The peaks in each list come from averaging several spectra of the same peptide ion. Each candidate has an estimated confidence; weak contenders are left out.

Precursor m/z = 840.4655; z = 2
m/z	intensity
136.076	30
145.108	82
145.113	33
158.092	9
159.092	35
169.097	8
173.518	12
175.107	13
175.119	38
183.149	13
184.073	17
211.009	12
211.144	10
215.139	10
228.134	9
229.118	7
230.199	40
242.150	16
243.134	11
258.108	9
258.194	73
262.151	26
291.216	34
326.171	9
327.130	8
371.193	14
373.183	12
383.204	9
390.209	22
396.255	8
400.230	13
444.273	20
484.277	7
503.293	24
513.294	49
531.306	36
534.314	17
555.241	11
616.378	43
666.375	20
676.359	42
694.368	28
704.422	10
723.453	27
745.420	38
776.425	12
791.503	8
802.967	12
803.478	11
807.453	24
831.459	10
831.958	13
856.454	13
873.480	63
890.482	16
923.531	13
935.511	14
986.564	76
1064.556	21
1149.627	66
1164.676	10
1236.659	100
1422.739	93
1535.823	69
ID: (itraq4)-LWSYLQELLQSR, probability 0.99
PTMs: an iTRAQ 4-plex tag on the N-terminus; Chemical formula: C75[13C]3H122N19[15N]O21; Calculated mass: 1678.9164 Da; Explained intensity: 74%; Cleavages seen: 11 of 11
Assigned peaks:
136.076	30	imm(Y)
145.108	82	cleaved tag
145.113	33	unknown
158.092	9	y1-NH3
159.092	35	imm(W)
169.097	8	unknown
173.518	12	unknown
175.107	13	unknown
175.119	38	y1
183.149	13	unknown
184.073	17	unknown
211.009	12	unknown
211.144	10	unknown
215.139	10	int EL-CO
228.134	9	unknown
229.118	7	unknown
230.199	40	a1
242.150	16	int LQ
243.134	11	int EL
258.108	9	int QE
258.194	73	b1
262.151	26	y2
291.216	34	unknown
326.171	9	unknown
327.130	8	unknown
371.193	14	int LQE
373.183	12	y3-NH3
383.204	9	unknown
390.209	22	y3
396.255	8	unknown
400.230	13	unknown
444.273	20	b2
484.277	7	int LQEL
503.293	24	y4
513.294	49	b3-H2O
531.306	36	b3
534.314	17	unknown
555.241	11	unknown
616.378	43	y5
666.375	20	a4
676.359	42	b4-H2O
694.368	28	b4
704.422	10	unknown
723.453	27	unknown
745.420	38	y6
776.425	12	unknown
791.503	8	unknown
802.967	12	unknown
803.478	11	unknown
807.453	24	b5
831.459	10	prec-H2O(2+)
831.958	13	prec-NH3(2+)
856.454	13	y7-NH3
873.480	63	y7
890.482	16	unknown
923.531	13	unknown
935.511	14	b6
986.564	76	y8
1064.556	21	b7
1149.627	66	y9
1164.676	10	unknown
1236.659	100	y10
1422.739	93	y11
1535.823	69	unknown

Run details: The sample was prepared from Plasmodium falciparum. Tandem mass spectra were obtained by HCD.